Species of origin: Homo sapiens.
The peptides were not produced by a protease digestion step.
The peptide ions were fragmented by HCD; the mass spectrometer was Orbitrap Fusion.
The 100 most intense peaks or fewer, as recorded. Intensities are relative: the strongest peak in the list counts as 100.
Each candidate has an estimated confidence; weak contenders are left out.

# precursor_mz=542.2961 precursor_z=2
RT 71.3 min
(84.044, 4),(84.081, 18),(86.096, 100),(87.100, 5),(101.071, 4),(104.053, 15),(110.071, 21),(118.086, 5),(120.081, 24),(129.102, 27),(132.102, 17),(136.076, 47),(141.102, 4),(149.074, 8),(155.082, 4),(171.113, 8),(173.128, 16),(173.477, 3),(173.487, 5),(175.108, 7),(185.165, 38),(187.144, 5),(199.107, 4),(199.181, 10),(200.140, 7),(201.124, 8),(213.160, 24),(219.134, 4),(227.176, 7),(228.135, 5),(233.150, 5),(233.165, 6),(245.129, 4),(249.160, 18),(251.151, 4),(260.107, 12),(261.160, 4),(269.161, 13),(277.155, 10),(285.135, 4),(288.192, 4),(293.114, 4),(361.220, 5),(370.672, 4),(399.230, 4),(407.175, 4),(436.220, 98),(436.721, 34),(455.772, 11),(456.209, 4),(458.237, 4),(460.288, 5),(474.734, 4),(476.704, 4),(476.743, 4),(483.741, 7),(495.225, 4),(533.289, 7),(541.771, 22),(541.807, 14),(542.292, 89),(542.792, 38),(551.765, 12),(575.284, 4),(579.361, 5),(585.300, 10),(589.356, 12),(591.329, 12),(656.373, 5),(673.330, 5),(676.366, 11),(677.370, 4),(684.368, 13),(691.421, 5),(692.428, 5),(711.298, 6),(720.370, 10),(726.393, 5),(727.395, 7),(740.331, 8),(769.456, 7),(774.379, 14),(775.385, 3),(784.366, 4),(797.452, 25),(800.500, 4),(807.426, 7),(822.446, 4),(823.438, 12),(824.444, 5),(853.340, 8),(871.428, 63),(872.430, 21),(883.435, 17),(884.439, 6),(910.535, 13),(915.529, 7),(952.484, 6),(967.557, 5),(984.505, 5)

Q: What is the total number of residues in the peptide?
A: It has 9 residues.

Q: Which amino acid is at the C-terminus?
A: L/I = leucine or isoleucine.

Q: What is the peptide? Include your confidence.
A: VLPTEQFHL
Reliability: 99%

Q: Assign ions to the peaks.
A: 84.044 -> Imm-E-H2O | 86.096 -> Imm-L/I | 87.100 -> Imm-L/I 13C | 101.071 -> Imm-Q | 110.071 -> Imm-H | 120.081 -> Imm-F | 132.102 -> y_1 | 171.113 -> int. PT-CO | 185.165 -> a_2 | 199.107 -> int. PT | 213.160 -> b_2 | 251.151 -> y_2-H2O | 269.161 -> y_2 | 285.135 -> int. FH | 436.220 -> y_7²⁺ | 436.721 -> y_7²⁺ 13C | 456.209 -> int. PTEQ | 476.743 -> b_8²⁺ | 533.289 -> precursor-H2O²⁺ | 542.292 -> precursor²⁺ | 542.792 -> precursor²⁺ 13C | 673.330 -> y_5 | 740.331 -> int. PTEQFH | 774.379 -> y_6 | 775.385 -> y_6 13C | 871.428 -> y_7 | 872.430 -> y_7 13C | 952.484 -> b_8
Likely also present: SLYEMVSRV (2+, m/z 542.28): 118.086 -> y_1 | 201.124 -> b_2 | 361.220 -> y_3 | 460.288 -> y_4 | 591.329 -> y_5 | 720.370 -> y_6 | 883.435 -> y_7